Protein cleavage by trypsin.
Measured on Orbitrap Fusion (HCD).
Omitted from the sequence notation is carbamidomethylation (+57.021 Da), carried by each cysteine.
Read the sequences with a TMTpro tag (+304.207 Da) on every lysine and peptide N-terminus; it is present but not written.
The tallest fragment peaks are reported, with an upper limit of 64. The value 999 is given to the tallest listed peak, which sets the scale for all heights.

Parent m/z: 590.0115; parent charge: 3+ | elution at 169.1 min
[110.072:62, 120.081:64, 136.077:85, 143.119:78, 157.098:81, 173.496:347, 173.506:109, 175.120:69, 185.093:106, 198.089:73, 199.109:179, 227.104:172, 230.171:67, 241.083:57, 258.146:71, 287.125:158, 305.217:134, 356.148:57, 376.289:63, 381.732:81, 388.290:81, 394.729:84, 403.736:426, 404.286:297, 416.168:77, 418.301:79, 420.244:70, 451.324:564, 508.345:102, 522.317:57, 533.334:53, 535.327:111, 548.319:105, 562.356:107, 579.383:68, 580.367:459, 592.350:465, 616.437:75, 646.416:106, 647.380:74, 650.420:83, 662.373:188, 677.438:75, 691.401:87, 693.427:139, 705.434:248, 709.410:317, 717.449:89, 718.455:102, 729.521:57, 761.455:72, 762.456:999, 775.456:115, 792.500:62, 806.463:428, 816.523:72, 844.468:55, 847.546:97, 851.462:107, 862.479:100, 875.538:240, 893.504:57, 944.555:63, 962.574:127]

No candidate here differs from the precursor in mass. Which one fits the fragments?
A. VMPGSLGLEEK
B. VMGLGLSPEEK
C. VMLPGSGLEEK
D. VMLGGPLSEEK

The peptide is VMGLGLSPEEK (B). Tally of matched b and y ions: 5 for A, 13 for B, 5 for C and 7 for D.

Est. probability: 0.99
Explained peaks: 157.098 = internal SP-28, 185.093 = internal SP, 199.109 = internal PE-28, 227.104 = internal PE, 258.146 = internal GLS, 305.217 = whole tag, 356.148 = internal PEE, 376.289 = a1, 394.729 = y4-18(2+), 403.736 = y4(2+), 404.286 = b1, 451.324 = y1, 535.327 = b2, 562.356 = y2-18, 580.367 = y2, 592.350 = b3, 677.438 = a4, 691.401 = y3-18, 705.434 = b4, 709.410 = y3, 762.456 = b5, 806.463 = y4, 847.546 = a6, 875.538 = b6, 893.504 = y5, 944.555 = b7-18, 962.574 = b7